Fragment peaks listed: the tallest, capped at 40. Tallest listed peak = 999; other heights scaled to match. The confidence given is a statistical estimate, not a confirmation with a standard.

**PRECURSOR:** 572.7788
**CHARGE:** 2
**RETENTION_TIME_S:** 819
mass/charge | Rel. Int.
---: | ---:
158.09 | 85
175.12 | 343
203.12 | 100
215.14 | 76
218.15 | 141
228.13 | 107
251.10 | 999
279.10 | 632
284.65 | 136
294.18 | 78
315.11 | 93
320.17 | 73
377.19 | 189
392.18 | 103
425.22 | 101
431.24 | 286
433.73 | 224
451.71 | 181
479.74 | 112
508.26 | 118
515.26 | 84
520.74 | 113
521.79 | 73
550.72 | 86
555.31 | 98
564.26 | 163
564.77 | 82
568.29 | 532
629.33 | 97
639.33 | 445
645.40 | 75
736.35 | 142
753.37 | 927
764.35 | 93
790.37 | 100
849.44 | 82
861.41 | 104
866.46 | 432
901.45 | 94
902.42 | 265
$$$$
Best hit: DYLNAHNAAR
Match confidence: very high
Also possible: none
PTMs: none
Elemental formula: C48H73N17O16
Precursor error: +0.8 ppm
Matched intensity: 72%
Bond coverage: 7 of 9
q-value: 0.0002
Assignments:
| m/z | ion |
|---|---|
| 158.09 | y(1)-17 |
| 175.12 | y(1) |
| 228.13 | internal LN |
| 251.10 | a(2) |
| 279.10 | b(2) |
| 284.65 | y(5)(2+) |
| 320.17 | y(6)(2+) |
| 377.19 | y(7)(2+) |
| 392.18 | b(3) |
| 425.22 | y(8)-17(2+) |
| 431.24 | y(4) |
| 433.73 | y(8)(2+) |
| 515.26 | y(9)(2+) |
| 568.29 | y(5) |
| 639.33 | y(6) |
| 736.35 | y(7)-17 |
| 753.37 | y(7) |
| 849.44 | y(8)-17 |
| 866.46 | y(8) |

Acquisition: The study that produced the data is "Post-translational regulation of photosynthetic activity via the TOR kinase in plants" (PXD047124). This one is from Nicotiana benthamiana. Sample conditions: material: leaf. Proteins were cut into peptides with trypsin. How were the spectra acquired? On Q Exactive, using HCD.